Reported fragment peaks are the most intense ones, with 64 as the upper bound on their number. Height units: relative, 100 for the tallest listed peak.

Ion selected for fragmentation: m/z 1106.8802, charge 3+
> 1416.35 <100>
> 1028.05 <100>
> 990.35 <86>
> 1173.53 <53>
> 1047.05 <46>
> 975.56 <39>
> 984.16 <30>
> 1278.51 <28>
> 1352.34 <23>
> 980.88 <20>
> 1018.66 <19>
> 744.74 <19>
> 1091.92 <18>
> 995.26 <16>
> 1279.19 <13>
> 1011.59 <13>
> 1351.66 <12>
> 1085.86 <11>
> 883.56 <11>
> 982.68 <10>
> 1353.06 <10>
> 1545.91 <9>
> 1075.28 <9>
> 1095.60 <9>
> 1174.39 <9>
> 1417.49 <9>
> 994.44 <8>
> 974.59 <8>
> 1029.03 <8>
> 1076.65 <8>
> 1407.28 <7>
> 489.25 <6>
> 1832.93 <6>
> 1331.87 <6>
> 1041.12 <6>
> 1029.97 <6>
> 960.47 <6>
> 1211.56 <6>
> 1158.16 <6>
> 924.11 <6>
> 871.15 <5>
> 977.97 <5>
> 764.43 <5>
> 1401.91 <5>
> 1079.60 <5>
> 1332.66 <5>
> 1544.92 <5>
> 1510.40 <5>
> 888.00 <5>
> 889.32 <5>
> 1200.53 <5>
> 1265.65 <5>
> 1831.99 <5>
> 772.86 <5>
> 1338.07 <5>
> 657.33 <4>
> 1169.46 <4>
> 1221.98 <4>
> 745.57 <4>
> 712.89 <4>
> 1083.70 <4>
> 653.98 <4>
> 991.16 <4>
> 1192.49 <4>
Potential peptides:
- (tmt)-AVQELLVTC(cam)GEDTADRPEMPIFQHIGY (highly likely)
Modifications: a TMT 6/10/11-plex tag on the N-terminus and carbamidomethylation on C9
Chemical formula: C143[13C]4H229N36[15N]O46S2
Monoisotopic mass: 3317.6263 Da
Share of listed intensity explained: 21%
Protein match: Cytochrome P450 2D3 (Cyp2d3, P12938)
Species: Rattus norvegicus
Fragment ions:
> 1416.35 <100> (unassigned)
> 1028.05 <100> (unassigned)
> 990.35 <86> (unassigned)
> 1173.53 <53> (b19(2+))
> 1047.05 <46> (unassigned)
> 975.56 <39> (unassigned)
> 984.16 <30> (unassigned)
> 1278.51 <28> (b21(2+))
> 1352.34 <23> (unassigned)
> 980.88 <20> (unassigned)
> 1018.66 <19> (unassigned)
> 744.74 <19> (y12(2+))
> 1091.92 <18> (unassigned)
> 995.26 <16> (unassigned)
> 1279.19 <13> (unassigned)
> 1011.59 <13> (unassigned)
> 1351.66 <12> (b22(2+))
> 1085.86 <11> (unassigned)
> 883.56 <11> (b6)
> 982.68 <10> (b7)
> 1353.06 <10> (unassigned)
> 1545.91 <9> (unassigned)
> 1075.28 <9> (unassigned)
> 1095.60 <9> (unassigned)
> 1174.39 <9> (unassigned)
> 1417.49 <9> (unassigned)
> 994.44 <8> (b16(2+))
> 974.59 <8> (y8)
> 1029.03 <8> (unassigned)
> 1076.65 <8> (unassigned)
> 1407.28 <7> (unassigned)
> 489.25 <6> (y4)
> 1832.93 <6> (b15 iso1)
> 1331.87 <6> (unassigned)
> 1041.12 <6> (unassigned)
> 1029.97 <6> (unassigned)
> 960.47 <6> (unassigned)
> 1211.56 <6> (unassigned)
> 1158.16 <6> (unassigned)
> 924.11 <6> (unassigned)
> 871.15 <5> (unassigned)
> 977.97 <5> (unassigned)
> 764.43 <5> (y6)
> 1401.91 <5> (unassigned)
> 1079.60 <5> (unassigned)
> 1332.66 <5> (unassigned)
> 1544.92 <5> (b12)
> 1510.40 <5> (unassigned)
> 888.00 <5> (y15(2+))
> 889.32 <5> (unassigned)
> 1200.53 <5> (unassigned)
> 1265.65 <5> (unassigned)
> 1831.99 <5> (b15)
> 772.86 <5> (unassigned)
> 1338.07 <5> (unassigned)
> 657.33 <4> (b4)
> 1169.46 <4> (unassigned)
> 1221.98 <4> (unassigned)
> 745.57 <4> (unassigned)
> 712.89 <4> (unassigned)
> 1083.70 <4> (b8)
> 653.98 <4> (unassigned)
> 991.16 <4> (unassigned)
> 1192.49 <4> (unassigned)

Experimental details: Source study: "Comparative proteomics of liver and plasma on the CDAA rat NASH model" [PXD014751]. Taxonomy: Rattus norvegicus. Sample details: strain: Han Wistar (RjHan:WI); time: 12 weeks on diet; diet: CDAA and CSAA animals mixed in one TMT plex. Proteolysis was carried out with trypsin. How were the spectra acquired? On Orbitrap Fusion Lumos, using CID. Fragments were measured at unit resolution, so match them within 0.5 m/z.